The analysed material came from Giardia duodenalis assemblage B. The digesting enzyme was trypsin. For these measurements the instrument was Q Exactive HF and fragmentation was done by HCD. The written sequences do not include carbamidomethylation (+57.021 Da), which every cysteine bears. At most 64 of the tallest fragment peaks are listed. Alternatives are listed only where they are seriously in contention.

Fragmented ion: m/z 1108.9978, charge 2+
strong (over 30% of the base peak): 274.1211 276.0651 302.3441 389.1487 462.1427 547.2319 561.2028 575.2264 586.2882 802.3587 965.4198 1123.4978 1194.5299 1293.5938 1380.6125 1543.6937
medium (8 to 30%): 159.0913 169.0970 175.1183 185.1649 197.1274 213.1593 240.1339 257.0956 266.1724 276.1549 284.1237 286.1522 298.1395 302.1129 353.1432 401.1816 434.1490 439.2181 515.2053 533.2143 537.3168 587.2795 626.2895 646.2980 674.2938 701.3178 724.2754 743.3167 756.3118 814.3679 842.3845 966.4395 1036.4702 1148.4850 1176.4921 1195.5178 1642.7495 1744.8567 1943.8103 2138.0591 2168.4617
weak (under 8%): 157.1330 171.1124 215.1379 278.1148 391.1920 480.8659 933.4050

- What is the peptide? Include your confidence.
  ICDWVYSVASAYTDFYEK
Probability correct: 0.99
Also possible: none close

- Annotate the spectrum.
  159.0913	immonium W
171.1124	int VA
274.1211	b2
276.0651	int CD
276.1549	y2
286.1522	int WV
302.1129	int DW
389.1487	b3
401.1816	int DWV
439.2181	y3
462.1427	int CDW
547.2319	a4
575.2264	b4
586.2882	y4
646.2980	a5
674.2938	b5
701.3178	y5
802.3587	y6
965.4198	y7
1036.4702	y8
1123.4978	y9
1194.5299	y10
1293.5938	y11
1380.6125	y12
1543.6937	y13
1642.7495	y14